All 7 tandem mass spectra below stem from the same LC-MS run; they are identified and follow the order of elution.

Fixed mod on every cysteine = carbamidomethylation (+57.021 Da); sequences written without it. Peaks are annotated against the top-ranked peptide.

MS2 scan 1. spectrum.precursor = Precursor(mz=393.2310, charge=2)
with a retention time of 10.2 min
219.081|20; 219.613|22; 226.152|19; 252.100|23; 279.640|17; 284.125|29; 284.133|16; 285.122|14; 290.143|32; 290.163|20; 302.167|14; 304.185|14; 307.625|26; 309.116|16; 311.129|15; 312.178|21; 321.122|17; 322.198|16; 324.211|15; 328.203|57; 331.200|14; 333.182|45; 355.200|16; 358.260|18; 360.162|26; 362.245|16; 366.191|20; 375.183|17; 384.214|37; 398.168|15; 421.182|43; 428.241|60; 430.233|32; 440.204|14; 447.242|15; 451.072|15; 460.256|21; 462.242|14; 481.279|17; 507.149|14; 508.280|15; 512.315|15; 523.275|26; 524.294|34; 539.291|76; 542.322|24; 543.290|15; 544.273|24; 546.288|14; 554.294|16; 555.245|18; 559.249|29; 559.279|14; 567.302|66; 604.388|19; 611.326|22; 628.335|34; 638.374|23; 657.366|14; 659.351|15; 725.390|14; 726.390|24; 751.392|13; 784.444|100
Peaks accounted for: 333.18 y3, 430.23 y4, 544.27 y5, 657.37 y6
Possible peptides:
  KLNPDAK (90%)

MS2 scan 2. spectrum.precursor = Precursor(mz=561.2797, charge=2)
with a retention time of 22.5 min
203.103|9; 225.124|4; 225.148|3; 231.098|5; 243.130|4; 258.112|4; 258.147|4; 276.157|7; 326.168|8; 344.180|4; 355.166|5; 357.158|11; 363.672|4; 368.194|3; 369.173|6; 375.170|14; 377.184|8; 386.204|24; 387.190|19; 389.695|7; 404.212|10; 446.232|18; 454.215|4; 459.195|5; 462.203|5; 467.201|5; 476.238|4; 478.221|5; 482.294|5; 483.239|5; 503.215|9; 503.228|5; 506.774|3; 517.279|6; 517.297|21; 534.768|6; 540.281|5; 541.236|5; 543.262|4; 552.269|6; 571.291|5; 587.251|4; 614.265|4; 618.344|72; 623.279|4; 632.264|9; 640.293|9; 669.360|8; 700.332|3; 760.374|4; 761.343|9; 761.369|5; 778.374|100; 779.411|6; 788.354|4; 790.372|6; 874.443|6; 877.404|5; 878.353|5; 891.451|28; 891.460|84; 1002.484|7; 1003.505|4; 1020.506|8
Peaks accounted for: 276.16 y2, 404.21 y3, 517.30 y4, 618.34 y5, 778.37 y6, 389.70 y6++, 891.46 y7, 446.23 y7++, 1020.51 y8, 231.10 b2, 344.18 b3, 258.15 y2-H2O, 386.20 y3-H2O, 387.19 y3-NH3, 760.37 y6-H2O, 761.34 y6-NH3, 874.44 y7-NH3, 1002.48 y8-H2O, 326.17 b3-H2O, 587.25 b5-H2O, 700.33 b6-H2O, 203.10 a2, 552.27 parent-H2O++, 357.16 int LCT-H2O, 375.17 int LCT, 503.23 int CTLQ
Possible peptides:
  TELCTLQEK (99%)

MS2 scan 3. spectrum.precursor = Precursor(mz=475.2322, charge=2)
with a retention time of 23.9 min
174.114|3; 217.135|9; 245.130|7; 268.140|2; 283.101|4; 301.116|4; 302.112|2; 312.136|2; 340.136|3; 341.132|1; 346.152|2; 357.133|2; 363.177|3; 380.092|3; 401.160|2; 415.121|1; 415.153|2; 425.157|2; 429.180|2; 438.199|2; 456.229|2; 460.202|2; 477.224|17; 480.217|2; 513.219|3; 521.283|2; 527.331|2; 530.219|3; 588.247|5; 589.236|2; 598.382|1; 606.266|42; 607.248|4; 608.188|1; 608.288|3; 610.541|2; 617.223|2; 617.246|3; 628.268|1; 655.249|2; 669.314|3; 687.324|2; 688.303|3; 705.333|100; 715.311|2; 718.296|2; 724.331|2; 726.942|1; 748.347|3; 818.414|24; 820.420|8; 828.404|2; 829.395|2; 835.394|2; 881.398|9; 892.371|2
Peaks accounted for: 363.18 y3, 477.22 y4, 606.27 y5, 705.33 y6, 818.41 y7, 245.13 b2, 346.15 y3-NH3, 460.20 y4-NH3, 588.25 y5-H2O, 589.24 y5-NH3, 687.32 y6-H2O, 688.30 y6-NH3, 217.14 a2, 283.10 int ENG-H2O, 301.12 int ENG
Possible peptides:
  MLVENGMR (99%)

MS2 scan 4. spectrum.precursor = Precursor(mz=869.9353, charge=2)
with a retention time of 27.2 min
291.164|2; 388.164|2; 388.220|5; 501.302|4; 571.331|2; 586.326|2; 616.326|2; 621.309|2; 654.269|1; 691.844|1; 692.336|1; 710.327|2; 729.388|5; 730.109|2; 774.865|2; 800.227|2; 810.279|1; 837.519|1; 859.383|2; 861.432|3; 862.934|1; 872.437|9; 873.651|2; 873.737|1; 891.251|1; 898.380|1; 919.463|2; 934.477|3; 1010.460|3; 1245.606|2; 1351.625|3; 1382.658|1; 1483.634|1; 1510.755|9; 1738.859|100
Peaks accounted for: 291.16 y3, 388.22 y4, 501.30 y5, 729.39 y7, 1245.61 y11, 1382.66 y12, 691.84 y12++, 1510.76 y13, 1010.46 b8, 1351.63 b11, 861.43 parent-NH3++, 1738.86 parent, 388.16 int NCL
Possible peptides:
  VEKHENCLPMIPSGK (99%)

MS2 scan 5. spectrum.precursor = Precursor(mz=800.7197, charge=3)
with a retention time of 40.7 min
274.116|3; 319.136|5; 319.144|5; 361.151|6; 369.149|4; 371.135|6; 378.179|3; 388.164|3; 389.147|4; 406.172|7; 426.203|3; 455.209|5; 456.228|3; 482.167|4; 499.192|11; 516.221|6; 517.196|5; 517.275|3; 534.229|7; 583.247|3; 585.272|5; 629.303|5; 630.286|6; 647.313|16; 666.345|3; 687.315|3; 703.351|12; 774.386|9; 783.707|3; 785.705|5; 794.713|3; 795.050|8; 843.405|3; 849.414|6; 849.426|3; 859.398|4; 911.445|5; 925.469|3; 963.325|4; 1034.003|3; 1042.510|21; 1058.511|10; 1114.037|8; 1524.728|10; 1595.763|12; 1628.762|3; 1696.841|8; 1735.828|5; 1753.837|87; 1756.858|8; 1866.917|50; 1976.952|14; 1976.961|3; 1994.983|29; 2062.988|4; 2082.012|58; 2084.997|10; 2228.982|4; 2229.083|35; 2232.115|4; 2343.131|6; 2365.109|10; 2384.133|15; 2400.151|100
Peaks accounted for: 517.28 y4, 703.35 y5, 774.39 y6, 911.45 y7, 456.23 y7++, 1058.51 y8, 1524.73 y12, 1595.76 y13, 1696.84 y14, 1753.84 y15, 1866.92 y16, 1994.98 y17, 2082.01 y18, 2229.08 y19, 2343.13 y20, 319.14 b3, 406.17 b4, 534.23 b5, 647.31 b6, 849.41 b16++, 1735.83 y15-H2O, 1976.96 y17-H2O, 388.16 b4-H2O, 389.15 b4-NH3, 516.22 b5-H2O, 517.20 b5-NH3, 629.30 b6-H2O, 630.29 b6-NH3, 687.32 b7-NH3, 859.40 b9-NH3, 378.18 a4, 794.71 parent-H2O+++, 795.05 parent-NH3+++, 2400.15 parent
Possible peptides:
  GNFSQLGTASHELFHAWNVER (99%)

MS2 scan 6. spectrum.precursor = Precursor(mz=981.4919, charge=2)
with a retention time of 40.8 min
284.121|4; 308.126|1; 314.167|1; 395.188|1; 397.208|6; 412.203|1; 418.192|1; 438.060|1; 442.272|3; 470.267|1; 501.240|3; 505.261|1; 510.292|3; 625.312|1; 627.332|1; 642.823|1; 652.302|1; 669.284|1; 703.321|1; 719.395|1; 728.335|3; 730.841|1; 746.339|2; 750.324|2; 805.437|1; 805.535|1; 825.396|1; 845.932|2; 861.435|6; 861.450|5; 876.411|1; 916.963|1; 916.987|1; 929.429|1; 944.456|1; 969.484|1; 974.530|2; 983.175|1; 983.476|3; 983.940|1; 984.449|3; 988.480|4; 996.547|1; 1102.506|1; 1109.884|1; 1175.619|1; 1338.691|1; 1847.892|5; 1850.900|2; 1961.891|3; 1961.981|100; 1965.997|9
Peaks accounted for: 861.45 y8, 974.53 y9, 876.41 y16++, 397.21 b4, 510.29 b5, 625.31 b6, 988.48 b9, 1961.98 parent
Possible peptides:
  LPADLDYAEIGSLSNEVR (90%)

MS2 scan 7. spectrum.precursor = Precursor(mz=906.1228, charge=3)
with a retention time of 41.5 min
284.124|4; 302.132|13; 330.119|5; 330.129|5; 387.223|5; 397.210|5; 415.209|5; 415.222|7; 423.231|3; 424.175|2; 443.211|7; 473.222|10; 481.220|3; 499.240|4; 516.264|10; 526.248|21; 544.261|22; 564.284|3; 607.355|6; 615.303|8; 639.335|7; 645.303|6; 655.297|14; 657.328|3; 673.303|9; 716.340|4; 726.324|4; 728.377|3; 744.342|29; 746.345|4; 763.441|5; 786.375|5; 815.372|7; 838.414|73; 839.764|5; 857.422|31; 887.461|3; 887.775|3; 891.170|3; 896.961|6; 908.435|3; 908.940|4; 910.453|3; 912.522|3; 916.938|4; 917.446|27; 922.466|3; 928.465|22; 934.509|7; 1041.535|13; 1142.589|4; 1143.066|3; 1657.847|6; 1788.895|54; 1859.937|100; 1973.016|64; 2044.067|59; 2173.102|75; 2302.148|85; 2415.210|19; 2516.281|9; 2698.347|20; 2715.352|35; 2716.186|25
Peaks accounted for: 423.23 y3, 607.36 y5, 763.44 y7, 934.51 y9, 838.41 y15++, 1788.90 y16, 1859.94 y17, 1973.02 y18, 2044.07 y19, 2173.10 y20, 2302.15 y21, 2415.21 y22, 2516.28 y23, 302.13 b3, 415.22 b4, 544.26 b5, 673.30 b6, 744.34 b7, 857.42 b8, 928.47 b9, 1041.54 b10, 1142.59 y21-H2O++, 1143.07 y21-NH3++, 284.12 b3-H2O, 397.21 b4-H2O, 526.25 b5-H2O, 655.30 b6-H2O, 726.32 b7-H2O, 910.45 b9-H2O, 387.22 a4, 516.26 a5, 716.34 a7, 330.13 int EEA, 443.21 int LEEA, 473.22 int ETLE
Possible peptides:
  AETLEEAIALPSEHQYGNGVAIFTR (99%)

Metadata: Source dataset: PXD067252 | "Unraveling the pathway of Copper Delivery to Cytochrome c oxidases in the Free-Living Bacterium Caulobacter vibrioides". Origin (species): Caulobacter vibrioides NA1000. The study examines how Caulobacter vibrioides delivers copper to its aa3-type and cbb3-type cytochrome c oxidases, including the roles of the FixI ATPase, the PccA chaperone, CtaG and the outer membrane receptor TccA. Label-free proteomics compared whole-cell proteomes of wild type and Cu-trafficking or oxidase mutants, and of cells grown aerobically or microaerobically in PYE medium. Recorded for this sample: strain: NA1000; material: whole cells. The digestion used trypsin. Data acquired on timsTOF Pro.